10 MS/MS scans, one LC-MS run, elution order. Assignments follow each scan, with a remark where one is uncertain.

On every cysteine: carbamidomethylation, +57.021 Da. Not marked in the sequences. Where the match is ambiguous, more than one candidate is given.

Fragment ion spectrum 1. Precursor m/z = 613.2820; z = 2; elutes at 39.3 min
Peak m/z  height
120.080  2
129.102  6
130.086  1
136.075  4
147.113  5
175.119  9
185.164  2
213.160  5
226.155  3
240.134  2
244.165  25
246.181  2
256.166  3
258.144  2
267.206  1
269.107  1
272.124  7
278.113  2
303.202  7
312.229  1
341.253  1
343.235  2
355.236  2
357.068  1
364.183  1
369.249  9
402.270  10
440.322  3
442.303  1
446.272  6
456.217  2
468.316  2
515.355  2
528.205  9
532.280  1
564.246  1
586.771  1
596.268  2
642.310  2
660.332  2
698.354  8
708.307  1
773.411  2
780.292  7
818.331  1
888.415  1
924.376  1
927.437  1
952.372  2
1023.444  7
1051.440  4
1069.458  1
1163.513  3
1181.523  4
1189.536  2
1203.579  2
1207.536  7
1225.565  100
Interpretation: YNLDHDTAVR, carrying a sodium ion in place of a proton (+21.982 Da) at an undetermined site - good, 90%
Observed mass: 1224.549 Da
Ion assignments: y1 175.119, y4 446.272, y6 698.354, b2 278.113, b4 528.205, b6 780.292, b8 952.372, b9 1051.440, y7-NH3 818.331, a8 924.376, a9 1023.444, imm(Y) 136.075

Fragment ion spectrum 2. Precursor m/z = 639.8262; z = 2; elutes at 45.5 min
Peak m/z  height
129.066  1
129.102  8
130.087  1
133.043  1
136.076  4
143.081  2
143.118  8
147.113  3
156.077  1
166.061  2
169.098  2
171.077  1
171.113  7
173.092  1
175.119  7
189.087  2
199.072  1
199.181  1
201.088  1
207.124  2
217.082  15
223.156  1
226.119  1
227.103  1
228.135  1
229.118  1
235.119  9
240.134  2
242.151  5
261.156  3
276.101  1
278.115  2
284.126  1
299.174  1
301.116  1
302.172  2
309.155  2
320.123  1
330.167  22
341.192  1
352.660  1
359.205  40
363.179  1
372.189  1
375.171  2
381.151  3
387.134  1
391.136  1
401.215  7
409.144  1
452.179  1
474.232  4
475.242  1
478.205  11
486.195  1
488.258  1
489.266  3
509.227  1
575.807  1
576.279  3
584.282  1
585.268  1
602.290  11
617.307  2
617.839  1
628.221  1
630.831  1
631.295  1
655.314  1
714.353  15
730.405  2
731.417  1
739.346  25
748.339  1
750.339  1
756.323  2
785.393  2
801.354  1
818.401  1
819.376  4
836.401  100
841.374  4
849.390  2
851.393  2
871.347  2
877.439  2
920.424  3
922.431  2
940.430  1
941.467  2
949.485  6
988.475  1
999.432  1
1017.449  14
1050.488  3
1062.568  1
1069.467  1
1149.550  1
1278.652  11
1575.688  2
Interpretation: TDLLPHQDPSR - firm, 99%
Modifications: none | Formula: C54H87N17O19 | Observed mass: 1277.638 Da
Ion assignments: y1 175.119, y3 359.205, y4 474.232, y5 602.290, y6 739.346, y7 836.401, y8 949.485, y8++ 475.242, y9 1062.568, b2 217.082, b3 330.167, y3-H2O 341.192, y5-H2O 584.282, y5-NH3 585.268, y7-NH3 819.376, b2-H2O 199.072, a2 189.087, a3 302.172, prec 1278.652, PH-CO internal 207.124, DL internal 229.118, PH internal 235.119, PHQ internal 363.179, HQD internal 381.151, PHQD internal 478.205

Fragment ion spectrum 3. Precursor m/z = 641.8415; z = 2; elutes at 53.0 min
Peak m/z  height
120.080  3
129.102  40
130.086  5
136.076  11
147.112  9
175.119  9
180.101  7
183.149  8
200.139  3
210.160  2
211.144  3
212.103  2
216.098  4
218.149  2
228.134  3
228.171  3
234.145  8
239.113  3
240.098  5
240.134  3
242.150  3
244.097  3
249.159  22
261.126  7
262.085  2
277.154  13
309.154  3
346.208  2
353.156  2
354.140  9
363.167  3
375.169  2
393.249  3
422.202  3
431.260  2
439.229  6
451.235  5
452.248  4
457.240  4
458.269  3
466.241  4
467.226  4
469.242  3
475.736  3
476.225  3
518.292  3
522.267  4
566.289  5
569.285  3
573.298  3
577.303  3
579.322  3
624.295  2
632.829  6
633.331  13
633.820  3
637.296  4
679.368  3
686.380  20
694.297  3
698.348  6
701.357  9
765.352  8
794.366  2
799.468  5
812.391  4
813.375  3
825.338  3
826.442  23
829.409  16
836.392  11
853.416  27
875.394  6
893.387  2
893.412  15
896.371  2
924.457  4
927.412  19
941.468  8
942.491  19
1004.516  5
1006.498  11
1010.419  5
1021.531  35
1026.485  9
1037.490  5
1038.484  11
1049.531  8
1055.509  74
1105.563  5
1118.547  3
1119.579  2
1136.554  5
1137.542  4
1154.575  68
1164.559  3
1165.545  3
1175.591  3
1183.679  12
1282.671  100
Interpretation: no confident match
Observed mass: 1281.668 Da

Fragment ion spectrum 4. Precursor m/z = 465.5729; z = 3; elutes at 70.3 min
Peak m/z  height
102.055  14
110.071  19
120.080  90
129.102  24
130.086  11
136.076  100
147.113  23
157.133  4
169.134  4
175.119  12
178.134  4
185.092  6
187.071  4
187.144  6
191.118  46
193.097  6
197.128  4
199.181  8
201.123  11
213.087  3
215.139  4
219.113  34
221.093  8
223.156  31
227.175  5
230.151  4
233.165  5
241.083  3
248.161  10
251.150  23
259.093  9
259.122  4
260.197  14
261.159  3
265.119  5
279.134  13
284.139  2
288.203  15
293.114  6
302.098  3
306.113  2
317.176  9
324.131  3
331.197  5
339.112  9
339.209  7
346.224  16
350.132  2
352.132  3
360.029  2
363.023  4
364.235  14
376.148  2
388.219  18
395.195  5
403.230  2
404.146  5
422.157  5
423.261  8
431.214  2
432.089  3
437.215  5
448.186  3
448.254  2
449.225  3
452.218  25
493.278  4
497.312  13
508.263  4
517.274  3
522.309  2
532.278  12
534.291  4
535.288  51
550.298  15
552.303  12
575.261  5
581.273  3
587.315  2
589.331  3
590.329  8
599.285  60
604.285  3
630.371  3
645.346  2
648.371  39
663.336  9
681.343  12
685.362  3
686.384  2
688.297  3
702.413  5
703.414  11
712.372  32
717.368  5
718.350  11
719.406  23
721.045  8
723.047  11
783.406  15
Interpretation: HIIEGYEEYLK isolated at M+1 - firm, 99%
Modifications: none | Formula: C65H96N14O20 | Observed mass: 1393.697 Da (M+1 peak)
Ion assignments: y1 147.113, y2 260.197, y3 423.261, y4 552.303, y5 681.343, b2 251.150, b3 364.235, b4 493.278, b5 550.298, y1-H2O 129.102, y1-NH3 130.086, y4-H2O 534.291, y5-H2O 663.336, b3-H2O 346.224, a2 223.156, YEE-H2O internal 404.146, YEE internal 422.157, imm(E) 102.055, imm(H) 110.071, imm(Y) 136.076

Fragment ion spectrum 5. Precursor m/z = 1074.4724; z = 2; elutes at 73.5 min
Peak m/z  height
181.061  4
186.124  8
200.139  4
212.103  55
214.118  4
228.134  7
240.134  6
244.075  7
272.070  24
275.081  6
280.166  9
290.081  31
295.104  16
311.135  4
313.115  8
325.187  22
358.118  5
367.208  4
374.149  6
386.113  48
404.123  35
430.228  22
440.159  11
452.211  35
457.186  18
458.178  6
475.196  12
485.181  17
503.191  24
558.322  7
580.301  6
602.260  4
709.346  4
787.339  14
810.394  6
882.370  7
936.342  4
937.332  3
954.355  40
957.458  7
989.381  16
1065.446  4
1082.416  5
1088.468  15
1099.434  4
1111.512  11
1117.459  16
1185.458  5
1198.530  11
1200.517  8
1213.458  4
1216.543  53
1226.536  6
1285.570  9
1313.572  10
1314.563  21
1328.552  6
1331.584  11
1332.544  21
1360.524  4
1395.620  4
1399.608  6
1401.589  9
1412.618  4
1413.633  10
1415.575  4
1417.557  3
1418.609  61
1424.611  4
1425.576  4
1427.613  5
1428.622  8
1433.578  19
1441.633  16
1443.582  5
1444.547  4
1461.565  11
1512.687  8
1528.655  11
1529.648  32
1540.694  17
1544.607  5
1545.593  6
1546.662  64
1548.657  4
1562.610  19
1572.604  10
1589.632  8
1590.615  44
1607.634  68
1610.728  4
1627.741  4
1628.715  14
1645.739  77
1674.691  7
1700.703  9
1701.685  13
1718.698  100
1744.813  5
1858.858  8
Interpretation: ECNVVQSDQMFTEKPNIS with a sodium ion in place of a proton (+21.982 Da) (unlocalised) - good, 90%
Observed mass: 2146.930 Da
Ion assignments: y4 430.228, y5 558.322, y6 709.346, y7 810.394, y8 957.458, y10 1216.543, y11 1331.584, y12 1418.609, y13 1546.662, y14 1645.739, y15 1744.813, y16 1858.858, b2 290.081, b3 404.123, b4 503.191, b5 602.260, b13 1590.615, b14 1718.698, y10-H2O 1198.530, y11-H2O 1313.572, y11-NH3 1314.563, y12-NH3 1401.589, y13-H2O 1528.655, y13-NH3 1529.648, y14-H2O 1627.741, y14-NH3 1628.715, b2-H2O 272.070, b3-H2O 386.113, b4-H2O 485.181, b13-H2O 1572.604, b14-H2O 1700.703, b14-NH3 1701.685, a4 475.196, a13 1562.610, prec-H2O++ 1065.446, NV-CO internal 186.124, VQ-CO internal 200.139, PN internal 212.103, NV internal 214.118, VQ internal 228.134, CN internal 275.081, PNI internal 325.187, CNV internal 374.149

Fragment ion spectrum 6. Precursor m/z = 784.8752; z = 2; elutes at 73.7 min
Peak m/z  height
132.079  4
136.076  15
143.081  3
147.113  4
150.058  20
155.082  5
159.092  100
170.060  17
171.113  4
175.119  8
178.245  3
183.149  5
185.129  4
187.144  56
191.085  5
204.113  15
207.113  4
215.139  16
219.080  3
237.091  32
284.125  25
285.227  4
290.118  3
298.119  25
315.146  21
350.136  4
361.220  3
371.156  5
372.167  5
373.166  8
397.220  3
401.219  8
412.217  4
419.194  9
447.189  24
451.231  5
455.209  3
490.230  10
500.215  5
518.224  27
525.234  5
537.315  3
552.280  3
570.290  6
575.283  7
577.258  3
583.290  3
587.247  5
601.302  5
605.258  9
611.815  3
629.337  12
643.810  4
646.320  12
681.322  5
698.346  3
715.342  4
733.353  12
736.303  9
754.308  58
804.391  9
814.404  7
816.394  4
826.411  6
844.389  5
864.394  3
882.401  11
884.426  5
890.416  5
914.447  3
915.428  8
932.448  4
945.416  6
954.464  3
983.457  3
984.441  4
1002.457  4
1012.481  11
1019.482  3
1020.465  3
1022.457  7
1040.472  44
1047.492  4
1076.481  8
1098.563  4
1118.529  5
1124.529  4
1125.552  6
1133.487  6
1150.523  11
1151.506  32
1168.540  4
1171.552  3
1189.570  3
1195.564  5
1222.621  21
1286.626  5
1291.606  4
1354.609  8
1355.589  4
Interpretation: TLWQGTKPGEYASM - firm, 99%
Modifications: none | Formula: C70H105N17O22S | Observed mass: 1567.736 Da
Ion assignments: y1 150.058, y2 237.091, y7 754.308, y8 882.401, y9 983.457, y10 1040.472, y11 1168.540, y12 1354.609, b2 215.139, b3 401.219, b10 1098.563, y2-H2O 219.080, y3-H2O 290.118, y7-H2O 736.303, y8-H2O 864.394, y10-H2O 1022.457, y11-H2O 1150.523, y11-NH3 1151.506, a2 187.144, PG internal 155.082, PGE internal 284.125, WQ internal 315.146, GEY internal 350.136, WQG internal 372.167, KPGE internal 412.217, PGEY internal 447.189, PGEYA internal 518.224, PGEYAS internal 605.258, imm(Y) 136.076, imm(W) 159.092

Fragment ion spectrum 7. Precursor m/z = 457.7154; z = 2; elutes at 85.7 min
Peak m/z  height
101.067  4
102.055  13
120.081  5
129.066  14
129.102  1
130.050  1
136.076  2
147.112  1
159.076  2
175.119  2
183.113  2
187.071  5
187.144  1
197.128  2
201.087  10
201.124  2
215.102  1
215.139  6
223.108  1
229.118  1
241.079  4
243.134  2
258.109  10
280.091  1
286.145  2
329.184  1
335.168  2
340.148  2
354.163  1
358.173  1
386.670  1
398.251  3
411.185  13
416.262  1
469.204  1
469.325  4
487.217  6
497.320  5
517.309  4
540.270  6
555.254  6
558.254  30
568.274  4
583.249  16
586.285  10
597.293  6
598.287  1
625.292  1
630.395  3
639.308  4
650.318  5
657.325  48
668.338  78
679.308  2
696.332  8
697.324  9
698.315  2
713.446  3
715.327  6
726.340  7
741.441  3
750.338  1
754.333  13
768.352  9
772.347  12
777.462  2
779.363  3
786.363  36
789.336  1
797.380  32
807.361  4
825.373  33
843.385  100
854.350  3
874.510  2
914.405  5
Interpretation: AGEVFGLEA, carrying a sodium ion in place of a proton (+21.982 Da) at an undetermined site - good, 90%
Observed mass: 913.416 Da
Ion assignments: y2 241.079, y3 354.163, y4 411.185, y5 558.254, y6 657.325, y7 786.363, y8 843.385, b2 129.066, b3 258.109, b8 825.373, y6-H2O 639.308, y7-H2O 768.352, b8-H2O 807.361, a8 797.380, GE-CO internal 159.076, GE internal 187.071, EV-CO internal 201.124, EV internal 229.118, FGLE[+21.9819] internal 469.204, imm(E) 102.055, imm(F) 120.081

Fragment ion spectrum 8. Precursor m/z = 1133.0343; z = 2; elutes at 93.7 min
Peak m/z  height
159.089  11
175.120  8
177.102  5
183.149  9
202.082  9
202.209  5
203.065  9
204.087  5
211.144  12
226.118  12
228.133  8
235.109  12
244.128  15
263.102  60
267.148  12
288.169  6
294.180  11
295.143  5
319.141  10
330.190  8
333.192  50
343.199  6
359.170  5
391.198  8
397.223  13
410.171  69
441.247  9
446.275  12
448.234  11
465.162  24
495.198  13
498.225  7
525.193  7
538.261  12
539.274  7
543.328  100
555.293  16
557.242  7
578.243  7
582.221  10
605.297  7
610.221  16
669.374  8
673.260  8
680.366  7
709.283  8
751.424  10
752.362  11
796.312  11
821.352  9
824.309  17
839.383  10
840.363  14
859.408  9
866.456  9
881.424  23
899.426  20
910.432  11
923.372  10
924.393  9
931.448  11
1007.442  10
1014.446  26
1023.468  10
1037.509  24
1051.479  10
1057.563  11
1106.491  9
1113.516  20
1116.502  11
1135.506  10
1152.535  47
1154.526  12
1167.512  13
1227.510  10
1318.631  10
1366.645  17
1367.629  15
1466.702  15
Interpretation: FDFFDKVDVN[+0.9840]GDNAHPLWK - tentative, 55% / FDFFDKVDVNGDN[+0.9840]AHPLWK - speculative, 35%
Observed mass: 2264.054 Da
Ion assignments, taking the likeliest candidate: y2 333.192, y3 446.275, y4 543.328, y6 751.424, y9 1037.509, y10 1152.535, y12 1366.645, b2 263.102, b3 410.171, b4 557.242, b7 899.426, b8 1014.446, b9 1113.516, y10-NH3 1135.506, b7-H2O 881.424, b18-NH3++ 1051.479, a2 235.109, PL-CO internal 183.149, PL internal 211.144, DK internal 244.128, FF-CO internal 267.148, FF internal 295.143, DKV internal 343.199, FDK internal 391.198, PLW internal 397.223, DFFD internal 525.193, FFDK internal 538.261, imm(W) 159.089

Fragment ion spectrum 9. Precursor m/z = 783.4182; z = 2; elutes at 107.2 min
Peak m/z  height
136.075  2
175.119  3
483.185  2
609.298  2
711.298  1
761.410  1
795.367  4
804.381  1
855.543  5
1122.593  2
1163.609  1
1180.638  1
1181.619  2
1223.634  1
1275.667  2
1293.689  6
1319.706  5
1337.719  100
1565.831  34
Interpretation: IDPTFDVVAIAGLGR, carrying a sodium ion in place of a proton (+21.982 Da) at an undetermined site - tentative, 40%
Observed mass: 1564.822 Da
Ion assignments: y1 175.119, y9 855.543, y13 1337.719, b6 711.298, y11-NH3 1122.593, y12-NH3 1223.634, y13-H2O 1319.706, prec 1565.831, PTFD[+21.9819] internal 483.185

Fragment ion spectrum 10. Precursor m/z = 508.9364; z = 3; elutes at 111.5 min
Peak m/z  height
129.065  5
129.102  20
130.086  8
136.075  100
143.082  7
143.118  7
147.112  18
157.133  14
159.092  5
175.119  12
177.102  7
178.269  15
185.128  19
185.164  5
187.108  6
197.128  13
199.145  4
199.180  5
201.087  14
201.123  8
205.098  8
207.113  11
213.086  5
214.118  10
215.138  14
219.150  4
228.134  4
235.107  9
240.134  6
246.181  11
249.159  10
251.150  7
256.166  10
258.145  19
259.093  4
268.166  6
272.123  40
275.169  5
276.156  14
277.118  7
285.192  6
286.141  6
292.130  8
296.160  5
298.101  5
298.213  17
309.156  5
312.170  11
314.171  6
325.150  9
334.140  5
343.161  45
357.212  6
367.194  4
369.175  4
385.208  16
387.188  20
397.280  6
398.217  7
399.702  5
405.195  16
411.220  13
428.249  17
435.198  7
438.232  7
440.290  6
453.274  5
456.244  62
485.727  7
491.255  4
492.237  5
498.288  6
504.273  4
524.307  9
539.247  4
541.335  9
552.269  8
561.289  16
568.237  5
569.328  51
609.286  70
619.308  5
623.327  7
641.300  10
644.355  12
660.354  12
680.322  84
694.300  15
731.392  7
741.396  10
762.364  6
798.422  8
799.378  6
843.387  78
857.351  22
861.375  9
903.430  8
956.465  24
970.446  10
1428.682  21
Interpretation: IAAEAILYAGFEEK - firm, 99%
Modifications: none | Formula: C71H109N15O22 | Observed mass: 1523.787 Da
Ion assignments: y1 147.112, y2 276.156, y3 405.195, y4 552.269, y5 609.286, y6 680.322, y7 843.387, y8 956.465, b2 185.128, b3 256.166, b4 385.208, b5 456.244, b6 569.328, y1-H2O 129.102, y1-NH3 130.086, y2-H2O 258.145, y3-H2O 387.188, b4-H2O 367.194, b5-H2O 438.232, a2 157.133, a4 357.212, a5 428.249, a6 541.335, AG internal 129.065, AA internal 143.082, GF-CO internal 177.102, AE internal 201.087, GF internal 205.098, YA-CO internal 207.113, YA internal 235.107, EE internal 259.093, AAE internal 272.123, FE internal 277.118, YAG internal 292.130, EAI-H2O internal 296.160, AIL internal 298.213, EAI internal 314.171, GFE internal 334.140, AAEA internal 343.161, imm(Y) 136.075

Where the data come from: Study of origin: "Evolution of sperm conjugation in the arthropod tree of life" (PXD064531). Experimental condition: organism: Cuerna striata; material: spermatostyles (pooled from several males); extract: SDS-PAGE gel slice, in-gel tryptic digest; fraction: gel slice 4. Digestion enzyme: trypsin. The data come from Orbitrap Fusion Lumos.